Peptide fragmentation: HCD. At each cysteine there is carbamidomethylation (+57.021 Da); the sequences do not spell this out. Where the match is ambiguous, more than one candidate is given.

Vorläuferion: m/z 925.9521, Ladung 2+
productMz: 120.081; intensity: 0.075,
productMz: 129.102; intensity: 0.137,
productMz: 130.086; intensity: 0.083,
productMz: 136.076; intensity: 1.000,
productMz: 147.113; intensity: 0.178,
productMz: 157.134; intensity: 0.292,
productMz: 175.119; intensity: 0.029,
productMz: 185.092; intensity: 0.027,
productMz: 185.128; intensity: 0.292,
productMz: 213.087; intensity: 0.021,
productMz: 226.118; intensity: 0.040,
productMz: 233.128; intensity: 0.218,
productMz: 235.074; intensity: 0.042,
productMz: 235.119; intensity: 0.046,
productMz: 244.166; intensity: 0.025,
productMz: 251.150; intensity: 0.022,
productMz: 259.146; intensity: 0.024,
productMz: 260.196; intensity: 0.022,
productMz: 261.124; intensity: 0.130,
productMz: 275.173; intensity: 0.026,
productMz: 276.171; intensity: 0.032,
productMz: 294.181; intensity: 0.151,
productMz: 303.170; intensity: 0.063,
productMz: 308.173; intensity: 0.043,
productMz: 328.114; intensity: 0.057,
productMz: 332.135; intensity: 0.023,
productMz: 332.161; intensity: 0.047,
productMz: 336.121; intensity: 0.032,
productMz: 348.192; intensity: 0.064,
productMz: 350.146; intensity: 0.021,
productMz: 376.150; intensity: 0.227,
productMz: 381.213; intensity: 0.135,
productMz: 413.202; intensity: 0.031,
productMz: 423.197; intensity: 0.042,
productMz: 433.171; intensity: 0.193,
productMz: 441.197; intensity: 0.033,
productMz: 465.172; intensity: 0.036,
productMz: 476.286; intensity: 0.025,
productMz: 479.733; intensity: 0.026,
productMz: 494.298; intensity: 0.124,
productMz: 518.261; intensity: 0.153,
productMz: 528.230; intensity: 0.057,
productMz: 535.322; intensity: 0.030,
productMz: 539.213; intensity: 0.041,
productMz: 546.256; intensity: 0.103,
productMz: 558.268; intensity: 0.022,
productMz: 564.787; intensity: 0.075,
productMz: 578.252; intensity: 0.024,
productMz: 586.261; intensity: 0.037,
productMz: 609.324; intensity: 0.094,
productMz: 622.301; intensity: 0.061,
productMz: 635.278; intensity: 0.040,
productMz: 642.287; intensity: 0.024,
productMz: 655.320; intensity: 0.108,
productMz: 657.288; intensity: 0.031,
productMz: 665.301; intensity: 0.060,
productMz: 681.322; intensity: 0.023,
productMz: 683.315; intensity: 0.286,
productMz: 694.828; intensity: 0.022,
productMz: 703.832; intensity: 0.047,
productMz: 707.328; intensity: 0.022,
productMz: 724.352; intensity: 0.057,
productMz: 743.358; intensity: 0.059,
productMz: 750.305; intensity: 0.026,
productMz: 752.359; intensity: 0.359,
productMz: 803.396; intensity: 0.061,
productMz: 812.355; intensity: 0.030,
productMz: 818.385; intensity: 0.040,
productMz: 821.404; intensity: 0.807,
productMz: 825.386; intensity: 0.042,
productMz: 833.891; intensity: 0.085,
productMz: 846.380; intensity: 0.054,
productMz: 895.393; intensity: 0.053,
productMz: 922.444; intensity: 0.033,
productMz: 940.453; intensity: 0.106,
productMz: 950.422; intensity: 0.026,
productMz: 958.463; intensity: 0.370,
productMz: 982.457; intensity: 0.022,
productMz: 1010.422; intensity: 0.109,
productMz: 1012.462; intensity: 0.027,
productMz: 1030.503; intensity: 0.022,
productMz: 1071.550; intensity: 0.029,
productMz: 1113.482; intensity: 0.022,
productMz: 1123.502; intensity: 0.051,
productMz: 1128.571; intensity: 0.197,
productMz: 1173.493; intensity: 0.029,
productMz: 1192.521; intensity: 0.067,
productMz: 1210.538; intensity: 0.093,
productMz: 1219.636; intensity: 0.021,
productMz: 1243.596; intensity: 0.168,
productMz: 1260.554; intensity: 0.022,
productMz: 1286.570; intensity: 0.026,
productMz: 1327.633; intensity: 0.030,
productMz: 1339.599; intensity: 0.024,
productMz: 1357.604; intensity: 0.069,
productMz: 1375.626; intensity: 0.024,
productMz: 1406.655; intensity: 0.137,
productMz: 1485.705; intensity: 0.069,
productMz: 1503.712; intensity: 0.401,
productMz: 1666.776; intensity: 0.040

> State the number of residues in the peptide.
It contains 16 residues.

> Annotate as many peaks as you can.
147.113 [y1+]; 294.181 [y2+]; 381.213 [y3+]; 494.298 [y4+]; 609.324 [y5+]; 724.352 [y6+]; 821.404 [y7+]; 958.463 [y8+]; 479.733 [y8++]; 1071.550 [y9+]; 1128.571 [y10+]; 564.787 [y10++]; 1243.596 [y11+]; 622.301 [y11++]; 1406.655 [y12+]; 703.832 [y12++]; 1503.712 [y13+]; 752.359 [y13++]; 1666.776 [y14+]; 833.891 [y14++]; 185.128 [b2+]; 348.192 [b3+]; 1030.503 [b9+]; 1357.604 [b12+]; 129.102 [y1-H2O+]; 130.086 [y1-NH3+]; 276.171 [y2-H2O+]; 476.286 [y4-H2O+]; 707.328 [y6-NH3+]; 803.396 [y7-H2O+]; 940.453 [y8-H2O+]; 694.828 [y12-H2O++]; 1485.705 [y13-H2O+]; 743.358 [y13-H2O++]; 825.386 [y14-NH3++]; 1339.599 [b12-H2O+]; 157.134 [a2+]; 185.092 [PD-CO internal]; 213.087 [PD internal]; 233.128 [YP-CO internal]; 235.119 [HP internal]; 251.150 [IH internal]; 261.124 [YP internal]; 308.173 [GIH internal]; 328.114 [PDD internal]; 336.121 [YDG internal]; 350.146 [HPD internal]; 376.150 [PYD internal]; 423.197 [DGIH internal]; 433.171 [PYDG internal]; 441.197 [PDDL internal]; 465.172 [HPDD internal]; 528.230 [PDDLS internal]; 539.213 [YPYD internal]; 546.256 [PYDGI internal]; 683.315 [PYDGIH internal]; 120.081 [immonium F]; 136.076 [immonium Y]

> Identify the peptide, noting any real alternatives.
ALYPYDGIHPDDLSFK (very high)

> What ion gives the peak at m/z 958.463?
The signal at m/z 958.463 corresponds to y8+, namely the last 8 residues (HPDDLSFK), charge 1+.